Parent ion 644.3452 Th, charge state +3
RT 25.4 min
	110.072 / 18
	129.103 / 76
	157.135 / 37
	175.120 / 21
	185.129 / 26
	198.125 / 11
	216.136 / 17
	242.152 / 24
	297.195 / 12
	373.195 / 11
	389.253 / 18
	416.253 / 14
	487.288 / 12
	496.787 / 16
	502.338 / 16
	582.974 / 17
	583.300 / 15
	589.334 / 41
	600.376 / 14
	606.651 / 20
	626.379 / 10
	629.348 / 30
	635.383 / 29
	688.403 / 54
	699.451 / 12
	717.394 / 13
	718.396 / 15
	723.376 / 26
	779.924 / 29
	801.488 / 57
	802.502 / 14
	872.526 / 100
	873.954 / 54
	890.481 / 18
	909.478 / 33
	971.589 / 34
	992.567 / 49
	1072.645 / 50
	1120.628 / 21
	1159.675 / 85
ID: LAGMIGMHGAPAANHLLTR (confidence 0.99)
Mods: none
Molecular formula: C83H139N27O22S2
Theoretical neutral mass: 1930.0029 Da
Matched intensity: 40%
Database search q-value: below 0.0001
Neutral mass: 1930.014 Da
Identified fragments:
m/z 873.954: y17++
m/z 992.567: y9
m/z 157.135: a2
m/z 909.478: y18++
m/z 629.348: y12++
m/z 779.924: y15++
m/z 723.376: y14++
m/z 185.129: b2
m/z 242.152: b3
m/z 1120.628: y11
m/z 175.120: y1
m/z 606.651: y18+++
m/z 110.072: imm H
m/z 389.253: y3
m/z 582.974: y17+++
m/z 502.338: y4
m/z 496.787: y9++
m/z 373.195: b4
Probably co-isolated: KSTVALVAETLR, 2+, precursor 644.39. Ions: b2 216.136, b4 416.253, b5 487.288, y5 589.334, b6 600.376, y6 688.403, y7 801.488, y8 872.526, y9 971.589, y10 1072.645, y11 1159.675

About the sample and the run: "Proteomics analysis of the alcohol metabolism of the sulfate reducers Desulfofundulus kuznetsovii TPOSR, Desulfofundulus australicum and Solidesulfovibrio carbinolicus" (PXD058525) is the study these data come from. Protease used: trypsin. Instrument used: Orbitrap Exploris 480. Fragmentation used: HCD.